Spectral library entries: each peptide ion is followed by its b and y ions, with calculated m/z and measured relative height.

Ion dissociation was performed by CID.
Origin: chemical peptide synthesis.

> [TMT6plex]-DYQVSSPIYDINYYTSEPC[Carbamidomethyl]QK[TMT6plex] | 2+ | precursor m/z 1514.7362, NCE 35
[
504.334,3 y2
508.260,6 b2
636.319,34 b3
664.365,4 y3
735.387,29 b4
761.418,100 y4
822.419,26 b5
873.914,7 y12++
890.460,11 y5
909.452,36 b6
977.492,23 y6
1006.504,3 b7
1060.514,3 y15++
1078.540,32 y7
1119.588,23 b8
1241.603,33 y8
1282.652,17 b9
1342.641,1 y20++
1397.679,70 b10
1404.667,21 y9
1518.710,3 y10
1624.806,15 b12
1631.794,43 y11
1746.821,16 y12
1787.869,17 b13
1909.884,18 y13
1950.932,13 b14
]

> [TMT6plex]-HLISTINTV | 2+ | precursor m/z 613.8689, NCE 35
[
219.134,2 y2
333.177,5 y3
367.229,2 b1
391.242,3 b5++
446.261,1 y4
447.784,4 b6++
480.313,4 b2
504.806,51 b7++
547.309,19 y5
555.329,100 b8++
593.397,20 b3
634.341,4 y6
680.429,6 b4
747.425,1 y7
781.477,9 b5
894.561,37 b6
1008.604,8 b7
]

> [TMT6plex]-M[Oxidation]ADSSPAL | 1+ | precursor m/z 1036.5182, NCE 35
[
377.206,5 b1
448.243,4 b2
563.270,49 b3
650.302,18 b4
660.320,1 y7
737.334,100 b5
834.386,2 b6
905.424,43 b7
]

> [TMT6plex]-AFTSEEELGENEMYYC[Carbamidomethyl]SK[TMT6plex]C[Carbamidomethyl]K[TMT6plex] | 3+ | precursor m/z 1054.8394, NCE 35
[
301.207,5 b1
376.276,14 y1
448.276,9 b2
490.802,6 y4++
536.306,12 y2
549.323,15 b3
570.817,11 y5++
636.355,9 b4
652.349,22 y6++
733.880,25 y7++
765.398,26 b5
799.401,36 y8++
863.922,16 y9++
893.564,13 y3
894.441,46 b6
920.943,41 y10++
980.596,32 y4
985.465,15 y11++
1013.975,57 y12++
1023.483,100 b7
1070.517,26 y13++
1136.567,38 b8
1140.627,34 y5
1193.589,15 b9
1199.560,27 y15++
1264.081,9 y16++
1303.690,38 y6
1307.597,22 y17++
1314.106,10 b18++
1322.631,29 b10
1358.121,27 y18++
1394.121,8 b19++
1431.656,29 y19++
1436.674,10 b11
1466.754,37 y7
1565.717,14 b12
1597.794,11 y8
1696.757,26 b13
1726.837,2 y9
1840.880,3 y10
1859.821,5 b14
]

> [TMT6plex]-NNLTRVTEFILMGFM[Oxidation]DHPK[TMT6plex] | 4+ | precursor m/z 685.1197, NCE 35
[
305.697,9 y3++
376.276,30 y1
414.748,4 b5++
473.328,100 y2
538.773,13 y7++
571.340,13 b3
579.327,17 b8++
604.294,9 y8++
610.387,9 y3
637.330,4 y14+++
652.862,26 b9++
660.836,13 y9++
672.388,9 b4
709.404,17 b10++
717.378,9 y10++
725.414,26 y4
755.717,35 b17+++
765.946,43 b11++
788.068,9 b18+++
790.912,9 y11++
831.466,22 b12++
855.433,9 y12++
859.977,22 b13++
905.957,4 y13++
933.511,17 b14++
1007.029,9 b15++
1033.542,26 y15++
1064.542,35 b16++
]

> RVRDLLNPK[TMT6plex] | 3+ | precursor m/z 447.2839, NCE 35
[
128.592,3 b2++
188.642,3 y1++
206.643,9 b3++
237.168,19 y2++
256.177,8 b2
264.156,100 b4++
294.189,3 y3++
320.698,10 b5++
350.731,6 y4++
376.276,78 y1
377.240,30 b6++
407.273,9 y5++
412.278,19 b3
434.262,48 b7++
464.787,13 y6++
473.328,84 y2
482.788,9 b8++
527.305,8 b4
542.837,9 y7++
587.371,12 y3
592.372,62 y8++
640.389,1 b5
700.456,4 y4
753.473,3 b6
813.540,29 y5
867.516,3 b7
928.567,1 y6
]

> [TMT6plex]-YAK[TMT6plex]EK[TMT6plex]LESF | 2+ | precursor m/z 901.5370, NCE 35
[
393.234,5 b1
464.271,3 b2
475.789,3 b4++
654.418,29 b5++
669.905,5 y7++
705.424,9 y8++
710.960,27 b6++
775.482,100 b7++
818.997,38 b8++
821.529,11 b3
852.503,20 y5
950.571,19 b4
981.545,8 y6
1338.803,7 y7
1409.840,11 y8
]

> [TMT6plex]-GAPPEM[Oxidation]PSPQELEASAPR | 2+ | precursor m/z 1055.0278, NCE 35
[
358.229,21 b2
501.278,14 y5
681.377,21 b5
743.405,7 y7
828.412,14 b6
876.417,100 y16++
1097.559,14 y10
1281.643,36 y12
1428.679,14 y13
1608.778,7 b13
1751.827,29 y16
]

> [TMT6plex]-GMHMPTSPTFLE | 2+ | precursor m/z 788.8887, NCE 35
[
261.145,2 y2
287.192,1 b1
408.213,2 y3
418.232,2 b2
442.720,8 b6++
486.236,5 b7++
555.291,9 b3
585.286,13 b9++
606.313,19 y5
645.797,12 y11++
658.820,62 b10++
686.332,44 b4
693.345,10 y6
715.362,100 b11++
884.432,8 b6
891.446,22 y8
971.464,16 b7
1022.486,3 y9
1068.517,1 b8
1159.545,1 y10
1169.564,2 b9
1316.633,2 b10
]

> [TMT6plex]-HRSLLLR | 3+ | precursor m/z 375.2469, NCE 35
[
175.119,59 y1
184.118,6 b1++
201.147,3 y3++
257.689,3 y4++
262.169,37 b2++
288.203,35 y2
301.205,3 y5++
305.685,12 b3++
362.227,28 b4++
367.229,24 b1
379.256,7 y6++
401.287,44 y3
418.769,100 b5++
475.311,94 b6++
514.371,32 y4
523.330,2 b2
601.403,44 y5
836.530,7 b5
]

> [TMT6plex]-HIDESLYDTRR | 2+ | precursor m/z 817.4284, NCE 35
[
367.229,9 b1
432.268,28 y3
480.313,7 b2
544.285,1 b7++
547.295,1 y4
577.775,1 y9++
595.340,100 b3
601.798,1 b8++
634.318,4 y10++
652.322,7 b9++
710.358,16 y5
724.383,18 b4
730.373,36 b10++
910.474,7 y7
924.499,4 b6
1039.517,40 y8
1087.562,6 b7
1154.544,3 y9
1202.589,66 b8
1267.628,3 y10
1303.637,1 b9
1459.738,45 b10
]

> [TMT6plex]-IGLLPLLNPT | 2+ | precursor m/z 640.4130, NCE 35
[
217.118,36 y2
331.161,14 y3
343.254,1 b1
444.245,5 y4
513.360,6 b3
557.329,2 y5
654.382,26 y6
767.466,4 y7
836.581,19 b6
949.665,47 b7
1063.708,100 b8
]

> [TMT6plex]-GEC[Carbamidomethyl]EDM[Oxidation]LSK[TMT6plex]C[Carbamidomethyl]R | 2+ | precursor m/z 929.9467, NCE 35
[
335.150,2 y2
416.234,5 b2
520.283,2 y6++
576.265,2 b3
692.407,4 y3
705.307,12 b4
722.333,6 y9++
762.876,2 b9++
779.440,5 y4
820.334,100 b5
842.891,7 b10++
892.524,4 y5
967.370,2 b6
1039.559,27 y6
1080.454,2 b7
1154.586,4 y7
1167.486,1 b8
1443.659,2 y9
1684.775,1 b10
]

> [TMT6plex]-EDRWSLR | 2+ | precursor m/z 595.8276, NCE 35
[
175.119,6 y1
288.203,4 y2
359.213,41 b1
375.235,4 y3
416.725,25 y6++
452.230,2 b5++
474.240,100 b2
508.772,35 b6++
561.314,27 y4
630.341,8 b3
717.415,69 y5
816.420,8 b4
832.442,24 y6
903.452,2 b5
1016.536,31 b6
]